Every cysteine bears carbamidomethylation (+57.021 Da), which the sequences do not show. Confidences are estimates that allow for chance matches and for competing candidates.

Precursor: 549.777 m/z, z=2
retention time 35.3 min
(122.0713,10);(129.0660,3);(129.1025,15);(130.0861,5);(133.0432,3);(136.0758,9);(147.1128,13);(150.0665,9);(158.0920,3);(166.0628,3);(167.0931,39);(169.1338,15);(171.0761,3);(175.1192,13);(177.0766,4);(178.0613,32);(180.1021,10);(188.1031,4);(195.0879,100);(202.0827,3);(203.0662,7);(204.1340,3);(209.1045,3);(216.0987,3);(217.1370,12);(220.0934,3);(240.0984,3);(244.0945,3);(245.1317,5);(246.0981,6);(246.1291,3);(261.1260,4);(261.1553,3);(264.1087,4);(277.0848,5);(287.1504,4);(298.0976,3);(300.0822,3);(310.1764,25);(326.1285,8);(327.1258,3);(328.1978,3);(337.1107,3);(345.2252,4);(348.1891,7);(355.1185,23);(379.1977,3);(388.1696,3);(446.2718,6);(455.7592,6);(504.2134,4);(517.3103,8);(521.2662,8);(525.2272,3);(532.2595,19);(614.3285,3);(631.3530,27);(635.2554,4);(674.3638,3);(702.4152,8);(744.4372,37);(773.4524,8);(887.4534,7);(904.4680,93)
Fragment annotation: 133.0432: C(cam) immonium; 158.0920: y1-NH3; 167.0931: a2; 175.1192: y1; 177.0766: b2-H2O; 195.0879: b2; 298.0976: HC internal; 327.1258: a3; 328.1978: y3-NH3; 337.1107: b3-H2O; 345.2252: y3; 355.1185: b3; 446.2718: y4; 517.3103: y5; 521.2662: y9 2+; 614.3285: y6-NH3; 631.3530: y6; 744.4372: y7; 904.4680: y8
Best candidate: GHCLNATGLR
Probability: 0.99
Alternative assignments: none close
Modifications: only the fixed ones
Calculated monoisotopic mass: 1097.5400 Da
Intensity explained: 55%
From protein: Fumarylacetoacetase (693082, Q2F699)
Residues whose order the peaks leave open: G8-L9
Likely co-fragmented peptide: MGHAGAIISGGK, 2+, precursor 549.79. Ions: 147.1128: y1; 204.1340: y2; 261.1553: y3; 326.1285: b3; 348.1891: y4; 525.2272: b6; 702.4152: y8; 773.4524: y9

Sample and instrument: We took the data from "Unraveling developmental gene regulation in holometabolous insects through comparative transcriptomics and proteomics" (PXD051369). Species of origin: Bombyx mori. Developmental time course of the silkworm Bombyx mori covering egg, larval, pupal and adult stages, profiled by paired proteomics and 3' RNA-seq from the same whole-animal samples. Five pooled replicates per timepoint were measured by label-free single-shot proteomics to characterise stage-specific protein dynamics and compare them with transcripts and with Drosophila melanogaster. The sample: material: whole animal; time: egg, freshly laid (white); stage: egg. Proteins were subjected to digestion with trypsin. The mass spectrometer used was Orbitrap Exploris 480, with HCD as the fragmentation method.